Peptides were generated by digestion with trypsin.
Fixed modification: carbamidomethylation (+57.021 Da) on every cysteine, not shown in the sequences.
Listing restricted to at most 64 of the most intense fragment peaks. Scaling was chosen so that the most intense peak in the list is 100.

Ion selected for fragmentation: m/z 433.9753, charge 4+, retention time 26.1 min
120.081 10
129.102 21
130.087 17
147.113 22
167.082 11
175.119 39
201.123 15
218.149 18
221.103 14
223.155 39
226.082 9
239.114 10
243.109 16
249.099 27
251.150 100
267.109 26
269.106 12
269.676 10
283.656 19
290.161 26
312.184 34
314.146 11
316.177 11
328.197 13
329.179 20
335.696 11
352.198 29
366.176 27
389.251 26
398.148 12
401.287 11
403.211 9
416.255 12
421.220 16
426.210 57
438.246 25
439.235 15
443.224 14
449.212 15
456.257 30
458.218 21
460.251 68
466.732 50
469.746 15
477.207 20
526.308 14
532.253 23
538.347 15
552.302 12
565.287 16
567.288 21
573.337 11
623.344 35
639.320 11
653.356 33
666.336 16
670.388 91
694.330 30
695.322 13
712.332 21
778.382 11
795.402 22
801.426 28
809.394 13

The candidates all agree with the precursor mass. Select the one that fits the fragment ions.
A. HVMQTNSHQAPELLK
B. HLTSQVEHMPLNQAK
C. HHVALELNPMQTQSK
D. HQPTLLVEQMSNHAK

The answer is B. The number of matched b and y ions is 1 for A, 15 for B, 1 for C and 2 for D.

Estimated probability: 99%
Peak labels:
ion	m/z
y1-H2O	129.102
y1-NH3	130.087
y1	147.113
y2-NH3	201.123
y2	218.149
a2	223.155
EH-CO internal	239.114
NQ internal	243.109
EH-H2O internal	249.099
b2	251.150
EH internal	267.109
HM internal	269.106
NQA internal	314.146
y3-H2O	328.197
y3-NH3	329.179
y6++	335.696
b3	352.198
VEH internal	366.176
EHM internal	398.148
b4-H2O	421.220
b4	439.235
y4-NH3	443.224
b8-NH3++	458.218
y4	460.251
b8++	466.732
y8++	469.746
b9++	532.253
b5	567.288
y5	573.337
y11-NH3++	639.320
y6-NH3	653.356
y6	670.388
b7	795.402
y7	801.426